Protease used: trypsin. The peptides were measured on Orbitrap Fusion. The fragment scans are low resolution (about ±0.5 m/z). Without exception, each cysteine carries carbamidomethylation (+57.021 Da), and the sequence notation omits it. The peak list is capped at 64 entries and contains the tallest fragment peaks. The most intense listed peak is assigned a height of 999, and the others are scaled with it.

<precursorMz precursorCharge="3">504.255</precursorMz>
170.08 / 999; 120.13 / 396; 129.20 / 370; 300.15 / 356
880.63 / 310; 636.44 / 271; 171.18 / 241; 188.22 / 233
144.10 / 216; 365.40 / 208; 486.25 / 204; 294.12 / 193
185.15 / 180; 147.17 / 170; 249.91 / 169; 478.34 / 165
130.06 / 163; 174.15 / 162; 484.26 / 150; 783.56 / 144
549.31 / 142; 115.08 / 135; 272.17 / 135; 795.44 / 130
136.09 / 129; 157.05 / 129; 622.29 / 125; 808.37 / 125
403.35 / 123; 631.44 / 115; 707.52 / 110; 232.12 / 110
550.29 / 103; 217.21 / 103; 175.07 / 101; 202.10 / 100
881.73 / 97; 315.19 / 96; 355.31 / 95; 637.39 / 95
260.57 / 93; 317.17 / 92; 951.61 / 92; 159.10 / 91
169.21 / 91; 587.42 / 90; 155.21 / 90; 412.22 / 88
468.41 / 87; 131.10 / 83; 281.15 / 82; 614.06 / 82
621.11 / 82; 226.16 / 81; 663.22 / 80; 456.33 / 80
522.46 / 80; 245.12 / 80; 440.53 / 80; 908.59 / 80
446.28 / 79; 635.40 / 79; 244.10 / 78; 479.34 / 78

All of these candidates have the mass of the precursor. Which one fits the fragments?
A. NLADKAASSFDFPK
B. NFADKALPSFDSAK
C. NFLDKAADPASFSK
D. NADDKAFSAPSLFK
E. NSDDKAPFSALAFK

It's E: NSDDKAPFSALAFK.

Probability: 99%
Explained peaks:
120.13  F immonium
129.20  y1-18
300.15  b3-17
880.63  y8
636.44  y6
365.40  y3
294.12  y2
185.15  b2-17
147.17  y1
478.34  y4
174.15  a2
783.56  y7
549.31  y5
631.44  b6
202.10  b2
881.73  y8 isotope
637.39  y6 isotope
317.17  b3
951.61  y9